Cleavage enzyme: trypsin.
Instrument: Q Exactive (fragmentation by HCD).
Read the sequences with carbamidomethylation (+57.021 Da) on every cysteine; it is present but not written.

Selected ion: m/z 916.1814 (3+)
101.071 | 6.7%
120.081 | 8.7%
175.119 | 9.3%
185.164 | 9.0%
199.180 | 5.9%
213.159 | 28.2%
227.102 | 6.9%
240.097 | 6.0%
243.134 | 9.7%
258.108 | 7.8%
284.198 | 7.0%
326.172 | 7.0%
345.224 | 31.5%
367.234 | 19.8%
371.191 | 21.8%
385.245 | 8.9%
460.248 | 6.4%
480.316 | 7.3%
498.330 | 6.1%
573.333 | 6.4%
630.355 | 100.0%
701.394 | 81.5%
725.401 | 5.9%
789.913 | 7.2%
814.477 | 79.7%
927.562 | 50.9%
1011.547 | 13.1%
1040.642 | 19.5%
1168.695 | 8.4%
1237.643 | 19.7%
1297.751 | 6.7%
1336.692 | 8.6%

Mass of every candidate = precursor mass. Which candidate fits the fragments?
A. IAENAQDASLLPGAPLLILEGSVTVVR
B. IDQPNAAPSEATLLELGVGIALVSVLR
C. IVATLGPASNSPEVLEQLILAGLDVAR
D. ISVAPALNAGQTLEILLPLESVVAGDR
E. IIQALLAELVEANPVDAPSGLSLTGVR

IVATLGPASNSPEVLEQLILAGLDVAR, labeled C. The matched b and y ions number 1 for A, 1 for B, 18 for C, 1 for D and 1 for E.

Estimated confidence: very strong
Assigned peaks: 630.355 [y6] | 701.394 [y7] | 814.477 [y8] | 927.562 [y9] | 345.224 [y3] | 213.159 [b2] | 371.191 [int. LEQ] | 367.234 [b4-18] | 1237.643 [b13] | 1040.642 [y10] | 1011.547 [b11] | 243.134 [int. LE] | 175.119 [y1] | 185.164 [a2] | 385.245 [b4] | 1336.692 [b14] | 1168.695 [y11] | 258.108 [int. EQ] | 480.316 [b5-18] | 284.198 [b3] | 326.172 [int. PEV] | 227.102 [int. PE] | 1297.751 [y12] | 101.071 [Q immonium] | 460.248 [y4] | 573.333 [y5] | 498.330 [b5] | 240.097 [int. EQ-18]